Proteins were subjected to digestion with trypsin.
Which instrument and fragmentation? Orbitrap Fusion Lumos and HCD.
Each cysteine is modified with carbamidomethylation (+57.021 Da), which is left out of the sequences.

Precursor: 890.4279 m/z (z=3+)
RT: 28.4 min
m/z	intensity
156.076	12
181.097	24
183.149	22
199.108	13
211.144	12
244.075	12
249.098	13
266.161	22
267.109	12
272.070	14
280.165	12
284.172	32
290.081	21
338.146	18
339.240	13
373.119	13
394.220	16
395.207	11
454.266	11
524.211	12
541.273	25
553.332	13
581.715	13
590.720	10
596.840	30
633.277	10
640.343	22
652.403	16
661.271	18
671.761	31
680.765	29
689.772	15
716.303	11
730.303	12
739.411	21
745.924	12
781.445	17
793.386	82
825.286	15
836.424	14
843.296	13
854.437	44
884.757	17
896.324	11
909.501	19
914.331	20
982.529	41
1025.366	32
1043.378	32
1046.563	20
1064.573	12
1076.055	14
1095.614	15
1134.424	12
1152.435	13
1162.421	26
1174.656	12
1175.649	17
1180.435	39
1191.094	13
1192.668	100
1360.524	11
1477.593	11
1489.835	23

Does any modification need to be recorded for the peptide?
No.

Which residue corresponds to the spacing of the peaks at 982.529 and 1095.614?
Peak-to-peak difference 113.085; matches leucine or isoleucine (L/I), residue mass 113.084.

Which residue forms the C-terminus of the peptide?
That is lysine (K).

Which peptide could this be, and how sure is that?
ECTEGEHAEHPTVPLKDVVEQHK (high, 99%)

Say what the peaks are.
y2 (284.172), y4 (541.273), y5 (640.343), y6 (739.411), y7 (854.437), y8 (982.529), y9 (1095.614), y10 (1192.668), y10^2 (596.840), y13 (1489.835), b2 (290.081), b7 (843.296), b8 (914.331), b9 (1043.378), b10 (1180.435), b10^2 (590.720), b12^2 (689.772), b13 (1477.593), y2-H2O (266.161), y3-H2O (394.220), y3-NH3 (395.207), y7-H2O (836.424), y10-H2O (1174.656), y10-NH3 (1175.649), b2-H2O (272.070), b3-H2O (373.119), b7-H2O (825.286), b8-H2O (896.324), b9-H2O (1025.366), b10-H2O (1162.421), b10-H2O^2 (581.715), b12-H2O (1360.524), b12-H2O^2 (680.765), b13-H2O^2 (730.303), a10 (1152.435), precursor-NH3^3 (884.757), PT-H2O internal (181.097), PL-CO internal (183.149), PT internal (199.108), PL internal (211.144), EH-H2O internal (249.098), EH internal (267.109), EHA internal (338.146), PLK internal (339.240), PLKD internal (454.266), PLKDV internal (553.332), PLKDVV internal (652.403)

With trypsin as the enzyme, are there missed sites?
1 left uncut: after K16.

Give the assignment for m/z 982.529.
For m/z 982.529, the assignment is y8: the last 8 residues (KDVVEQHK), charge 1+.